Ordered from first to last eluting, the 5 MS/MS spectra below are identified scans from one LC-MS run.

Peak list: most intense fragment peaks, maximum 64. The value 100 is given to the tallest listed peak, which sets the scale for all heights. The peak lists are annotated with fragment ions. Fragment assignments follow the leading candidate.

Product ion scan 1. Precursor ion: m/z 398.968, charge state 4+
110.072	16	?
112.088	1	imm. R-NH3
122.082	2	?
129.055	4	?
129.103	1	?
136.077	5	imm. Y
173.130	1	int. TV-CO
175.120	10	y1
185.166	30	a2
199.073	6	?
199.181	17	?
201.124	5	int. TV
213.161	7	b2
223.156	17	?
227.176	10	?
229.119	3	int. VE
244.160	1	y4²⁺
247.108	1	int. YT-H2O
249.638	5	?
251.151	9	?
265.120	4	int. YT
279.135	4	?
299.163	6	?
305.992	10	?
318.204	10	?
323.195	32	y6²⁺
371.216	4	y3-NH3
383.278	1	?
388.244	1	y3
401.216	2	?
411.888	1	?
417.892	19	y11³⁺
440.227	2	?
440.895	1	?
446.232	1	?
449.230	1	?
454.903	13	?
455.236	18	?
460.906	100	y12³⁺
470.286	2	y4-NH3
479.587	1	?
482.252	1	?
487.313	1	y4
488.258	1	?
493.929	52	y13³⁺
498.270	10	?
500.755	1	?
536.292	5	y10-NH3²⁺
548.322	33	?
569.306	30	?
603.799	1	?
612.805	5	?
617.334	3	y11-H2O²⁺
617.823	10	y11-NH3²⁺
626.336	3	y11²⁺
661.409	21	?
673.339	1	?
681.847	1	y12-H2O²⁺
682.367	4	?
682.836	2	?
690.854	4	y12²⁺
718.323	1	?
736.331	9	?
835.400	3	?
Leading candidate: LVEYTRADGTVGRR
Confidence in the match: near certain, 99%
Alternatives: -
Formula: C67H113N23O22
Monoisotopic mass: 1591.8431 Da

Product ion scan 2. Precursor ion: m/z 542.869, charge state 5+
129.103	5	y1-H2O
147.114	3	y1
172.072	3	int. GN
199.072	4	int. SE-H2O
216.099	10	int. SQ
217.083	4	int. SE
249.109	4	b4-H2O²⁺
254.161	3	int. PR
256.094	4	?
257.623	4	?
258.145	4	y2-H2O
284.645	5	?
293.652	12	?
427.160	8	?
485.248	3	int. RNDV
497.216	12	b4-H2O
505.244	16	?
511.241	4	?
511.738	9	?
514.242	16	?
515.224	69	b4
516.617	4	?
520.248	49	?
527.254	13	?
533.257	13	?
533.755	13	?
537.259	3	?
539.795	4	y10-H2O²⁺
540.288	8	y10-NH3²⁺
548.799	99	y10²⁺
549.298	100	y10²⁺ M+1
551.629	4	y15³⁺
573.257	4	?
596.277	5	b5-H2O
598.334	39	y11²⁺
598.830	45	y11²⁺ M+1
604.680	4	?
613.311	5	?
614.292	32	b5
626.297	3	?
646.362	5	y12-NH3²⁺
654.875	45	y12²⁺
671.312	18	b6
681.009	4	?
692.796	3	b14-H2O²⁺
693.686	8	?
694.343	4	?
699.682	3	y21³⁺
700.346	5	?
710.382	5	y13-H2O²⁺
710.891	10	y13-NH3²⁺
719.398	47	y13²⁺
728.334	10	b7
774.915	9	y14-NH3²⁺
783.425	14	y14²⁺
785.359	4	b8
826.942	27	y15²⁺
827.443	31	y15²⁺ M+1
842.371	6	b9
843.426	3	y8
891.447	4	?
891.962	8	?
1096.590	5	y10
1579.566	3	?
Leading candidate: Q[Deamidated]RNDVGGGGSESQELVPRPGGNNKEK
Confidence in the match: very likely, 95%
Alternatives: QRN[Deamidated]DVGGGGSESQELVPRPGGNNKEK, long shot, 5%
Formula: C109H180N38O43
Monoisotopic mass: 2709.3066 Da

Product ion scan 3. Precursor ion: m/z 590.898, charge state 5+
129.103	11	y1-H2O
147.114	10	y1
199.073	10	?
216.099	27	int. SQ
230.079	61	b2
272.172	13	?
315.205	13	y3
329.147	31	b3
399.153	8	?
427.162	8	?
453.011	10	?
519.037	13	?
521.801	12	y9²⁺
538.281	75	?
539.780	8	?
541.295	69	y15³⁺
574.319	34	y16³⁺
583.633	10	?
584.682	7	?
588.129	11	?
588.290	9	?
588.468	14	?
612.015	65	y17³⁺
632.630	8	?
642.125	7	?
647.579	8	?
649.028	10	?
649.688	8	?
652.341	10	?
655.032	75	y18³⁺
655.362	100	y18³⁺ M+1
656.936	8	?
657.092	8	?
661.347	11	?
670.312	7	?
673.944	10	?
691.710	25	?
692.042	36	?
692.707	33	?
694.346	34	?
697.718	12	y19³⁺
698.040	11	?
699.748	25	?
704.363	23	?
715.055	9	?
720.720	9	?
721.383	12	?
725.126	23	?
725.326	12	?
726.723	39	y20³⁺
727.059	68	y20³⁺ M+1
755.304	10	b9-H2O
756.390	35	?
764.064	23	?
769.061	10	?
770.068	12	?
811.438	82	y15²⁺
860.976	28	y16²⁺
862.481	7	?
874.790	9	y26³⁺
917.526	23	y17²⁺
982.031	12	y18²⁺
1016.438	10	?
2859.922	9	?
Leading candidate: NDVGGGGSESQELVPRPGGN[Deamidated]NKEKEVPAK
Confidence in the match: very likely, 85%
Alternatives: NDVGGGGSESQELVPRPGGNN[Deamidated]KEKEVPAK, long shot, 5%
Formula: C122H200N38O47
Monoisotopic mass: 2949.4428 Da

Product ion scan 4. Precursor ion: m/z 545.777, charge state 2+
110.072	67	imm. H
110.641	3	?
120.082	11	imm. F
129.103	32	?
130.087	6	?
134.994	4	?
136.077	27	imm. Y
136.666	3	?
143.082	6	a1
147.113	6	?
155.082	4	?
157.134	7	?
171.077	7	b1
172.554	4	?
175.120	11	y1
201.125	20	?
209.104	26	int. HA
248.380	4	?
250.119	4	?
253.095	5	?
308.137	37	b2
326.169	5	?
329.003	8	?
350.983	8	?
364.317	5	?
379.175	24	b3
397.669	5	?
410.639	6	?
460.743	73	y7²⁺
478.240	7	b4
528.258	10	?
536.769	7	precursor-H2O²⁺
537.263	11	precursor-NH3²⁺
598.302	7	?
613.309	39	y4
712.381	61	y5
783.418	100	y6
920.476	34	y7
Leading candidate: [Acetyl]-QHAVFQYR
Confidence in the match: near certain, 99%
Alternatives: -
Formula: C50H71N15O13
Monoisotopic mass: 1089.5356 Da

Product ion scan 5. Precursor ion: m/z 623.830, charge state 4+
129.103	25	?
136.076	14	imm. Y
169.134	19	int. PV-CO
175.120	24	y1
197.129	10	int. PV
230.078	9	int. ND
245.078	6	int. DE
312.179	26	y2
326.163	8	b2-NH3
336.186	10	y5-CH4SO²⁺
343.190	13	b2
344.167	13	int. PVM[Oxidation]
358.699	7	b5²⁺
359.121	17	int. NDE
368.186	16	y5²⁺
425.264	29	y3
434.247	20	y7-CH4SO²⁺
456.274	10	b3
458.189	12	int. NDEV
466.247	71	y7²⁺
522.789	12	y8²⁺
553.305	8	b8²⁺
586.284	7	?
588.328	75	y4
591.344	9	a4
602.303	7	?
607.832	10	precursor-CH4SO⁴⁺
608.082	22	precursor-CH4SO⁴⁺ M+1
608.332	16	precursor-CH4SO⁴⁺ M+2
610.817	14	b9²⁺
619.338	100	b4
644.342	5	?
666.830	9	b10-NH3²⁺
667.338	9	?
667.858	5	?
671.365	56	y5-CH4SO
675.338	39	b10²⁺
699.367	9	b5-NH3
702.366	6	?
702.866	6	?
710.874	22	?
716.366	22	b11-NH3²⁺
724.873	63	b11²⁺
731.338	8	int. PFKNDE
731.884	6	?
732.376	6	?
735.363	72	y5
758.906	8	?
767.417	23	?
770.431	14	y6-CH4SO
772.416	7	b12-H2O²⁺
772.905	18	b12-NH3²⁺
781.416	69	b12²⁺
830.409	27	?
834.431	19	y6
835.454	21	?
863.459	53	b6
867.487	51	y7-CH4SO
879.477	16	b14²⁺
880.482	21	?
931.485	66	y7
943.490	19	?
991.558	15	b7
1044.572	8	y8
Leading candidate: WRLYPFKNDEVLPVM[Oxidation]YIHR
Confidence in the match: near certain, 99%
Alternatives: -
Formula: C118H174N30O28S
Monoisotopic mass: 2491.2835 Da

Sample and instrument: Origin (species): Homo sapiens. Proteins were cut into peptides with trypsin. Acquired with HCD fragmentation.